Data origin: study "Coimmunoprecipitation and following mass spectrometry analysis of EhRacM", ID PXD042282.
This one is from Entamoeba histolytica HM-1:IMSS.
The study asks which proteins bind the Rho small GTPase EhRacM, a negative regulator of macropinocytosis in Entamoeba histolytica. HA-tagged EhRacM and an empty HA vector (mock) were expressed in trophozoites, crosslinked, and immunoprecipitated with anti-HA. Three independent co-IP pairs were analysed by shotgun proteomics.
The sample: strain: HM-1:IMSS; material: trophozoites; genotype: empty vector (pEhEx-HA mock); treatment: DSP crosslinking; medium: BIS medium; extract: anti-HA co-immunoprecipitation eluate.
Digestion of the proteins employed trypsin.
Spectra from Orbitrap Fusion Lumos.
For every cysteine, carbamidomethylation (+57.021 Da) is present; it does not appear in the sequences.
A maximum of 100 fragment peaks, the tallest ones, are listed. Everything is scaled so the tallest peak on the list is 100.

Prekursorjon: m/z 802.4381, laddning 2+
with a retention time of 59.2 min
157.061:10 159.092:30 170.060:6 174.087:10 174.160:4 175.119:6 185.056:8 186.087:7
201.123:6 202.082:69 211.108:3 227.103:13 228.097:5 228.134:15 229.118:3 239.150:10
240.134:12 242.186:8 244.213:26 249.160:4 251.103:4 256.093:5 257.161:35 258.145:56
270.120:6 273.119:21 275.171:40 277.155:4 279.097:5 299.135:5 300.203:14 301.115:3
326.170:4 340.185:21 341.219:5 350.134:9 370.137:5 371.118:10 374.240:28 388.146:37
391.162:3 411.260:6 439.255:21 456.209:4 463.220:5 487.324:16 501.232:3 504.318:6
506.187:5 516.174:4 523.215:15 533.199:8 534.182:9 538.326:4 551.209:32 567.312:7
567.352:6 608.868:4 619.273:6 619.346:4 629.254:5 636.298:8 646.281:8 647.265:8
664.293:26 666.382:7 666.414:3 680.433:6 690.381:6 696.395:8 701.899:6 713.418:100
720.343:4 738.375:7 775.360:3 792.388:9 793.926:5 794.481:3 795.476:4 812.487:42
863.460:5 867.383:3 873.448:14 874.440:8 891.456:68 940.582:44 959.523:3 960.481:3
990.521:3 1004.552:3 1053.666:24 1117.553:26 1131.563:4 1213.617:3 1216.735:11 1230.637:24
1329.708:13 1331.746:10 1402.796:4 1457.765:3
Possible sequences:
- SNADYLKVPEIVQK (99%)
Elemental formula: C72H118N18O23
Calculated mass: 1602.8617 Da
Error: -0.0 ppm
Cleavages seen: 11 of 13
From protein: pyruvate dehydrogenase (NADP(+)) (EHI_051060, C4LTX6)
Location: 228-241
Organism: Entamoeba histolytica
Ion assignments: 275.171 y2, 374.240 y3, 487.324 y4, 713.418 y6, 812.487 y7, 940.582 y8, 1053.666 y9, 1216.735 y10, 608.868 y10^2, 1331.746 y11, 666.382 y11^2, 1402.796 y12, 701.899 y12^2, 202.082 b2, 273.119 b3, 388.146 b4, 551.209 b5, 664.293 b6, 792.388 b7, 891.456 b8, 1117.553 b10, 1230.637 b11, 1329.708 b12, 1457.765 b13, 257.161 y2-H2O, 258.145 y2-NH3, 696.395 y6-NH3, 794.481 y7-H2O, 185.056 b2-NH3, 256.093 b3-NH3, 370.137 b4-H2O, 371.118 b4-NH3, 533.199 b5-H2O, 534.182 b5-NH3, 646.281 b6-H2O, 647.265 b6-NH3, 775.360 b7-NH3, 873.448 b8-H2O, 1213.617 b11-NH3, 174.087 a2, 523.215 a5, 636.298 a6, 863.460 a8, 793.926 precursor-NH3^2, 186.087 internal NA, 227.103 internal PE, 228.134 internal VQ, 242.186 internal LK, 249.160 internal YL-CO, 251.103 internal DY-CO, 277.155 internal YL, 279.097 internal DY, 301.115 internal NAD, 326.170 internal VPE, 340.185 internal PEI, 341.219 internal IVQ, 350.134 internal ADY, 439.255 internal VPEI, 463.220 internal ADYL, 504.318 internal YLKV, 567.312 internal PEIVQ